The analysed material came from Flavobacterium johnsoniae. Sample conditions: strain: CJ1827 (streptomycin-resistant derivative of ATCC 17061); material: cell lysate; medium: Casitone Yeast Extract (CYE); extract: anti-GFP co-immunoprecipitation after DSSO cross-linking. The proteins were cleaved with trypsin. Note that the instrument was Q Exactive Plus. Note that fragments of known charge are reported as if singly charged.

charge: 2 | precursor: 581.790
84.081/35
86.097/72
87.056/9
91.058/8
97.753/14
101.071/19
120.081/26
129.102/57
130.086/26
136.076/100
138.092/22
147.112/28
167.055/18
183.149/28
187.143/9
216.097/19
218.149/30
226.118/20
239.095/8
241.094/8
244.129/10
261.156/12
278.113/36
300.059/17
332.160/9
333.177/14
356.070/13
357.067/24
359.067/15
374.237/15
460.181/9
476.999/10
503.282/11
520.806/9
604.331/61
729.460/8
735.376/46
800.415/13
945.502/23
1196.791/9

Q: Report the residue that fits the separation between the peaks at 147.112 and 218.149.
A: Spacing 71.037 -> alanine (A), residue mass 71.037.

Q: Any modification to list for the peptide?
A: Yes. Modification list: cyclisation to pyroglutamate on the N-terminus.

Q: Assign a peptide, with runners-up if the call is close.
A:
1. (pyro)-QAYNVTAVDAK (99%)

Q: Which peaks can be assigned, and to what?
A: 136.076 = imm. Y, 604.331 = y6, 129.102 = y1-H2O, 84.081 = imm. K-NH3, 218.149 = y2, 147.112 = y1, 130.086 = y1-NH3, 101.071 = imm. Q, 333.177 = y3, 800.415 = y8-NH3, 503.282 = y5, 87.056 = imm. N, 460.181 = b4

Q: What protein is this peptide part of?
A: Energy transducer TonB (BKM63_20880, A0A1J7BMD6), residues 128 to 138; it is shared, with other genes numbering 1.